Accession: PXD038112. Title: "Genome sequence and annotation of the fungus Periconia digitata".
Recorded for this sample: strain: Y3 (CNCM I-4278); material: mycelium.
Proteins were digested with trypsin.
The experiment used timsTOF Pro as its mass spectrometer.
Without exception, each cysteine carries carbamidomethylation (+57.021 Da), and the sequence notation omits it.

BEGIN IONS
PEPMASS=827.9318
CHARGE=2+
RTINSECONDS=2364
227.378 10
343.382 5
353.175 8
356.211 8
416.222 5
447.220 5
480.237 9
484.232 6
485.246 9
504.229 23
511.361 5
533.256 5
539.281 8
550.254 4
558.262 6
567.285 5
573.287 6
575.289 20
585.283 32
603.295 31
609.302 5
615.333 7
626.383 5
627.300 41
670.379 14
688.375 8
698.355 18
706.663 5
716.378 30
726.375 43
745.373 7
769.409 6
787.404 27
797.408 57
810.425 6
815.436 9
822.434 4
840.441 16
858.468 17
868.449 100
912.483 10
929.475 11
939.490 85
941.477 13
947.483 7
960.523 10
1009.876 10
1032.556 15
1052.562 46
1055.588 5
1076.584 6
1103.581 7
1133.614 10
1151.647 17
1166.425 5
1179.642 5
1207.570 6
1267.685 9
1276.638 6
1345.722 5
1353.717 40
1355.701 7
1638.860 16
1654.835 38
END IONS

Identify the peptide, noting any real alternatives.
TSLSDVIAAAVYTSTR
Chance of being right: 99%
Alternative assignments: none close

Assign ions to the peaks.
447.220 -> y4-NH3, 504.229 -> b5, 585.283 -> b6-H2O, 603.295 -> b6, 609.302 -> y5-H2O, 627.300 -> y5, 716.378 -> b7, 726.375 -> y6, 769.409 -> b8-H2O, 787.404 -> b8, 797.408 -> y7, 840.441 -> b9-H2O, 858.468 -> b9, 868.449 -> y8, 939.490 -> y9, 1052.562 -> y10, 1133.614 -> y11-H2O, 1151.647 -> y11, 1353.717 -> y13

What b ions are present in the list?
b5, b6, b7, b8 and b9.

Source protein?
Uncharacterized protein (PDIGIT_LOCUS7240, A0A9W4UDH1), residues 121 to 136.

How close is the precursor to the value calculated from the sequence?
Expected m/z 827.9360; deviation -5.0 ppm.

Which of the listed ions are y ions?
y5, y6, y7, y8, y9, y10, y11 and y13.